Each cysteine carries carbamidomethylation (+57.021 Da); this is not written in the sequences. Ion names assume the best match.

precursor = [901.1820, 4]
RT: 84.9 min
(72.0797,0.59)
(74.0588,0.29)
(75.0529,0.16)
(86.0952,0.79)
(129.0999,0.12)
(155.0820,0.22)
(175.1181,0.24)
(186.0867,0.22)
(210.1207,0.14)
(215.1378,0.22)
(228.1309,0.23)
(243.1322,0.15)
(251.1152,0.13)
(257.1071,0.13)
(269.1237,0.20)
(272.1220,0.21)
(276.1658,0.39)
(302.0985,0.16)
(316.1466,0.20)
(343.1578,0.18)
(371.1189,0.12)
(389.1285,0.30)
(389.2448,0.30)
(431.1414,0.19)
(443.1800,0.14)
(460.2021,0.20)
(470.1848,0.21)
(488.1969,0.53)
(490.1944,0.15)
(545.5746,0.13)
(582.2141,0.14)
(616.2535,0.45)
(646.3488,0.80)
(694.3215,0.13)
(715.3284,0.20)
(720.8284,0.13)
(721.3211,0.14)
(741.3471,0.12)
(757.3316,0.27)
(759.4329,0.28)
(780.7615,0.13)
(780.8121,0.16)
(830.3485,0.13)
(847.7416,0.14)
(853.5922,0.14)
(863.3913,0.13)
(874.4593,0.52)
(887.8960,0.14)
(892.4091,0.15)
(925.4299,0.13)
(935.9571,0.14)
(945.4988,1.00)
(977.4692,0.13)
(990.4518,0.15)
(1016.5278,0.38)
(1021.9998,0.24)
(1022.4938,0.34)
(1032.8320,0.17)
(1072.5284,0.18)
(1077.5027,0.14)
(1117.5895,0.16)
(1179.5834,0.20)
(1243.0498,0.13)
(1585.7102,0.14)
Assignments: 175.12 -> y1 +R, 276.17 -> y2 +T, 389.24 -> y3 +L, 646.35 -> y5 +EQ, 759.43 -> y6 +I, 874.46 -> y7 +D, 945.50 -> y8 +A, 1016.53 -> y9 +A, 1117.59 -> y10 +T, 1022.00 -> y19^2, 1072.53 -> y20^2 +T, 1179.58 -> y22^2 +TL, 389.13 -> b4, 488.20 -> b5 +V, 616.25 -> b6 +Q, 715.33 -> b7 +V, 830.35 -> b8 +D, 1243.05 -> b24^2, 935.96 -> y17-H2O^2, 371.12 -> b4-H2O, 470.18 -> b5-H2O, 460.20 -> a5, 155.08 -> internal-GP, 186.09 -> internal-GQ, 215.14 -> internal-TL, 243.13 -> internal-IE, 272.12 -> internal-VDG, 302.10 -> internal-DGE, 316.15 -> internal-TDV, 343.16 -> internal-DVQ, 431.14 -> internal-DGEE, 72.08 -> imm V, 74.06 -> imm T, 86.10 -> imm L/I, 1022.49 -> y19^2 iso1
Candidates, best first: {"GDTDVQVDGEEVTLTGPDKEDVGQTAADIEQLTR": "firm"}
Calculated monoisotopic mass: 3600.6915 Da
Precursor error: +2.1 ppm
Bond coverage: 17 of 33
Protein match: Large ribosomal subunit protein uL6 (rplF, I3R7P3)
Position in protein: 121-154
Protein's organism: Haloferax mediterranei
Observed mass: 3600.699 Da
Order not shown by the fragments: G1-D4, G9-V12, T13-L14, G16-Q24, E30-Q31

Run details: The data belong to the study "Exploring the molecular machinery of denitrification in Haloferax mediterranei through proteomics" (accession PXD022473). This one is from Haloferax mediterranei ATCC 33500. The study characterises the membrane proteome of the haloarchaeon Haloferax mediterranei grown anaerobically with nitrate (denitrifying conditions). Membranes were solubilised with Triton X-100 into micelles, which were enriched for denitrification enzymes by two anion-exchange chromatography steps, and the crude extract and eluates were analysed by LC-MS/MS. Experimental condition: strain: R-4 (ATCC 33500); material: membrane fraction (detergent micelles); genotype: wild type; treatment: anaerobic with 50 mM nitrate (denitrifying); time: 6 days anaerobic incubation; medium: 20% salt water with 0.5% yeast extract; extract: Triton X-100 solubilised membrane proteins; method: reversed-phase peptide LC, positive ESI QTOF, Auto MS/MS. Proteins were cut into peptides with trypsin. Fragmented by CID.